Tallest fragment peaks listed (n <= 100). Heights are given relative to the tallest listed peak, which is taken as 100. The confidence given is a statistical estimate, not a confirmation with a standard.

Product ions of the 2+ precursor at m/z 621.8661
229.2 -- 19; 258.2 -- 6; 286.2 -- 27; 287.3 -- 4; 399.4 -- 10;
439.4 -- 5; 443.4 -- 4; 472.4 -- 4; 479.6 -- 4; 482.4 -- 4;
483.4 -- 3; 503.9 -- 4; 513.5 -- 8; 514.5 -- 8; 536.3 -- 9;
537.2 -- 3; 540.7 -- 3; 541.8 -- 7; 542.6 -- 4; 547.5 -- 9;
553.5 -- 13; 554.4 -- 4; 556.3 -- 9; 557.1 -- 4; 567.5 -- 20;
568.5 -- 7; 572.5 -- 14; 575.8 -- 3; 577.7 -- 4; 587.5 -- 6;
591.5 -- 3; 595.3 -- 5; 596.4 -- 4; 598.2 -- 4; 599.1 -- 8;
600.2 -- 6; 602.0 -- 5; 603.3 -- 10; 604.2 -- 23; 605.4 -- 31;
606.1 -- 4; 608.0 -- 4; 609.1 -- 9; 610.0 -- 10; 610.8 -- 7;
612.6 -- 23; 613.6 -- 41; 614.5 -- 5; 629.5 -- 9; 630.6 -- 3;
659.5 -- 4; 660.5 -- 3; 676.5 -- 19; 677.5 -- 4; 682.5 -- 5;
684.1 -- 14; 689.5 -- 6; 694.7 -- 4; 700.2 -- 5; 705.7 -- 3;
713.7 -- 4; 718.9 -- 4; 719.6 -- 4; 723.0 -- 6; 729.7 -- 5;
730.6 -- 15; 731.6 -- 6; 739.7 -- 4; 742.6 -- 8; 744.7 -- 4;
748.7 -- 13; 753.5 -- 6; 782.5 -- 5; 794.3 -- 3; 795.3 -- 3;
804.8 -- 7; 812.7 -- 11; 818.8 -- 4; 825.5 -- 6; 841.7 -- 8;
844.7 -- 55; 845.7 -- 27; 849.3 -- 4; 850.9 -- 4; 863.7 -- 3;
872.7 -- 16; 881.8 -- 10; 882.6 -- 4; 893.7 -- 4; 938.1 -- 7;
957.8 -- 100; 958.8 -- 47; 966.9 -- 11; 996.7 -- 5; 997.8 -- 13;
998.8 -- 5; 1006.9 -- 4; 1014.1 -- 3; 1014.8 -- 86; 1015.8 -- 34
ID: VWINYKPLPL (99%)
Mods: none | Formula: C63H95N13O13 | Monoisotopic mass: 1241.7172 Da | Backbone bonds with an ion: 7 of 9 | Observed mass: 1241.718 Da | Peptide ends: one end was not made by the enzyme
Annotation:
- 229.2: y(2)
- 439.4: y(4)
- 567.5: y(5)
- 730.6: y(6)
- 844.7: y(7)
- 957.8: y(8)
- 572.5: y(9)²⁺
- 286.2: b(2)
- 399.4: b(3)
- 513.5: b(4)
- 676.5: b(5)
- 1014.8: b(8)
- 659.5: b(5)-NH3
- 996.7: b(8)-H2O
- 997.8: b(8)-NH3
- 258.2: a(2)
- 568.5: y(5) 13C
- 677.5: b(5) 13C
- 731.6: y(6) 13C
- 845.7: y(7) 13C
- 958.8: y(8) 13C
- 998.8: b(8)-NH3 13C
- 1015.8: b(8) 13C

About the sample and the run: Organism: Selaginella moellendorffii. Sample details: run type: fraction series; material: green tissue; extract: native protein extract, size exclusion chromatography; fraction: SEC fraction 05. The peptides come from proteins digested with trypsin. The data come from Orbitrap Fusion Lumos. The fragment scans are low resolution (about ±0.5 m/z).